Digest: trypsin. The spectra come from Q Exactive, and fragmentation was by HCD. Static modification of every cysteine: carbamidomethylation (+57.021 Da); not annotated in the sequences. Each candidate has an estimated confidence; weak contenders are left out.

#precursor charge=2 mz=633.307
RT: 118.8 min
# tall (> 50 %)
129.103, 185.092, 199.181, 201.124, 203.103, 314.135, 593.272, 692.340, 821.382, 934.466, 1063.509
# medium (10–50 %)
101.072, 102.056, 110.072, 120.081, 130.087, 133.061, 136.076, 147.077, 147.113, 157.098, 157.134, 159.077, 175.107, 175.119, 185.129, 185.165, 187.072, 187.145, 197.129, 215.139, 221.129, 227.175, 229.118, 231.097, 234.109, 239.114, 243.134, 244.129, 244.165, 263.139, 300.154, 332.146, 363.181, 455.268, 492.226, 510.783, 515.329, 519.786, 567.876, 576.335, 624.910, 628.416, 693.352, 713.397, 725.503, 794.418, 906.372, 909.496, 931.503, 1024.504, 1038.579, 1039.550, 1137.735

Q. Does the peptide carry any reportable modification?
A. No, there is none to report.

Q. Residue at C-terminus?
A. R, arginine.

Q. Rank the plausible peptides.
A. TTELEVTEGMR (confident)

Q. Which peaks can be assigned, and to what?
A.
- 102.056: imm(E)
- 175.107: a2
- 175.119: y1
- 185.092: b2-H2O
- 203.103: b2
- 314.135: b3-H2O
- 332.146: b3
- 363.181: y3
- 492.226: y4
- 593.272: y5
- 692.340: y6
- 821.382: y7
- 934.466: y8
- 1063.509: y9

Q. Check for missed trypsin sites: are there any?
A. No missed sites.